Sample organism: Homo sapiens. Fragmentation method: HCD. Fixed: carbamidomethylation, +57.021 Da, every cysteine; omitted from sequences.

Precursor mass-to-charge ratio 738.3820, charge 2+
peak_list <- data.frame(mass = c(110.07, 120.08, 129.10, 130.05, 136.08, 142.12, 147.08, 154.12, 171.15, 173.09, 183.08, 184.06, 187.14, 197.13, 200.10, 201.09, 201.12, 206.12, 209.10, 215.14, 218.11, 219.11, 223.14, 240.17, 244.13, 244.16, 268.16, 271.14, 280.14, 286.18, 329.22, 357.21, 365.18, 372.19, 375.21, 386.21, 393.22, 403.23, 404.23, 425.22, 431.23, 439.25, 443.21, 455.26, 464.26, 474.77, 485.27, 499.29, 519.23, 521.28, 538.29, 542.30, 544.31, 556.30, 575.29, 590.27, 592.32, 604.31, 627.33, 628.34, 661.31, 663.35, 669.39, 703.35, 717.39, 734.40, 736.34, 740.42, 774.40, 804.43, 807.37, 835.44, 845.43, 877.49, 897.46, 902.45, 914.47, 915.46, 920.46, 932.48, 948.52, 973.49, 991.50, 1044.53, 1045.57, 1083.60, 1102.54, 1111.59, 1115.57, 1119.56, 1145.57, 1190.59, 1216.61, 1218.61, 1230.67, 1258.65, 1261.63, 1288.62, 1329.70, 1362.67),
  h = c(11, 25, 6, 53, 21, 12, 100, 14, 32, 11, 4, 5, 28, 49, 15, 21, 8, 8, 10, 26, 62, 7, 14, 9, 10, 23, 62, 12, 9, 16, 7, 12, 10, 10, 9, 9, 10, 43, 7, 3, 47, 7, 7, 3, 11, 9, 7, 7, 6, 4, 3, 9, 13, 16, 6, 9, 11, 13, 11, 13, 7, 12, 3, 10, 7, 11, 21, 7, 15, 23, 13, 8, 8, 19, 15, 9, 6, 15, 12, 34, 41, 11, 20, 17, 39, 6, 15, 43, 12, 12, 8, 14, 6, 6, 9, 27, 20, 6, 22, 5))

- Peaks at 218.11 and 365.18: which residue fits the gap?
  The residue matching the gap of 147.07 is phenylalanine (F), residue mass 147.07.

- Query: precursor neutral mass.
  The value is 1474.749 Da, the product of (m/z − 1.00728) and 2.

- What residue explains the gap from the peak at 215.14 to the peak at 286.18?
  For a gap of 71.04, the match is alanine (A), with residue mass 71.04.

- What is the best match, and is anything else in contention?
    ITAAQALAHAYFAQ | 0.99

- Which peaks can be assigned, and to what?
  {"imm(H)": 110.07, "imm(F)": 120.08, "y1-NH3": 130.05, "imm(Y)": 136.08, "y1": 147.08, "int(TA)": 173.09, "a2": 187.14, "b2-H2O": 197.13, "y2-H2O": 200.10, "y2-NH3": 201.09, "int(AH)": 209.10, "b2": 215.14, "y2": 218.11, "int(FA)": 219.11, "int(TAA)": 244.13, "b3-H2O": 268.16, "int(AAQ)": 271.14, "int(AHA)": 280.14, "b3": 286.18, "a4": 329.22, "b4": 357.21, "y3": 365.18, "int(TAAQ)": 372.19, "int(ALAH)": 393.22, "b9++": 439.25, "b10++": 474.77, "b5": 485.27, "int(HAYF)": 519.23, "b6-H2O": 538.29, "b6": 556.30, "b7": 669.39, "y6": 736.34, "b8": 740.42, "y7": 807.37, "b9": 877.49, "y8": 920.46, "b10": 948.52, "y9": 991.50, "a11": 1083.60, "y10-NH3": 1102.54, "b11": 1111.59, "y10": 1119.56, "y11": 1190.59, "a12": 1230.67, "b12": 1258.65, "y12": 1261.63, "b13": 1329.70, "y13": 1362.67}

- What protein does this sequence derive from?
  Mitogen-activated protein kinase 14 (MAPK14, Q16539), residues 297 to 310.

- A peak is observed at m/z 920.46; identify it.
  m/z 920.46 represents y8, namely the last 8 residues (LAHAYFAQ), charge 1+.